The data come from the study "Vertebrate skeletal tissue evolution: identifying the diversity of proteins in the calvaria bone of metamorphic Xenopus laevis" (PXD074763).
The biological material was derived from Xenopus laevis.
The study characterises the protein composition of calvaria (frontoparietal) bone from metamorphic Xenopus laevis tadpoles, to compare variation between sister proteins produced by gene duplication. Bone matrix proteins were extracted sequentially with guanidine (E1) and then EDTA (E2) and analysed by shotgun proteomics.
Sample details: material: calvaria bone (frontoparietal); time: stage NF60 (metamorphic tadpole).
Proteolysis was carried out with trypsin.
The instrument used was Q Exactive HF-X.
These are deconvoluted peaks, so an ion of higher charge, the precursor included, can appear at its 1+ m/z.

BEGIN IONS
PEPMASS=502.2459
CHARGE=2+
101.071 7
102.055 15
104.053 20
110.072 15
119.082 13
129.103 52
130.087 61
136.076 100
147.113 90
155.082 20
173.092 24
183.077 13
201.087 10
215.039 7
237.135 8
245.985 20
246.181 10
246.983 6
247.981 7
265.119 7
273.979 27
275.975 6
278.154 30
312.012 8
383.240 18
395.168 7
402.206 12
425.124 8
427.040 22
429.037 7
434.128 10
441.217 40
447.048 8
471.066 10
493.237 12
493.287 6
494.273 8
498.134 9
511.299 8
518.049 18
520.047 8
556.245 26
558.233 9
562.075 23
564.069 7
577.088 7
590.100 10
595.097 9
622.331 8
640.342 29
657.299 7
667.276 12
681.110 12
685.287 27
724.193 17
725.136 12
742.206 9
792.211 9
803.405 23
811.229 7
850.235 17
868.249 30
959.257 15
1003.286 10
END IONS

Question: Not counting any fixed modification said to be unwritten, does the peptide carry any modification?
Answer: No reportable modification.

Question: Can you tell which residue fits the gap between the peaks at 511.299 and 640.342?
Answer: Measured gap 129.043 versus residue mass 129.043: a match to glutamate (E).

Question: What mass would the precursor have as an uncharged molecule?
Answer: 1002.477 Da. Working: subtract the proton mass 1.00728 from the m/z, then multiply by 2.

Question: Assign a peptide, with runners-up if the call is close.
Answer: EAYEQHVK (very strong, 99%)

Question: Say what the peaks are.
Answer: Imm-Q (101.071) | a1 (102.055) | Imm-H (110.072) | y1-H2O (129.103) | y1-NH3 (130.087) | Imm-Y (136.076) | y1 (147.113) | a2 (173.092) | b2-H2O (183.077) | b2 (201.087) | int HV (237.135) | y2 (246.181) | y3 (383.240) | int EQH (395.168) | y6(2+) (402.206) | parent-H2O(2+) (493.237) | y4-H2O (493.287) | y4-NH3 (494.273) | y4 (511.299) | int YEQH (558.233) | y5-H2O (622.331) | y5 (640.342) | y6 (803.405)

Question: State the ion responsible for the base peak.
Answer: At m/z 136.076 the ion is Imm-Y, which denotes the immonium ion of tyrosine.

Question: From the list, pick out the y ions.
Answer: y1, y2, y3, y4, y5 and y6.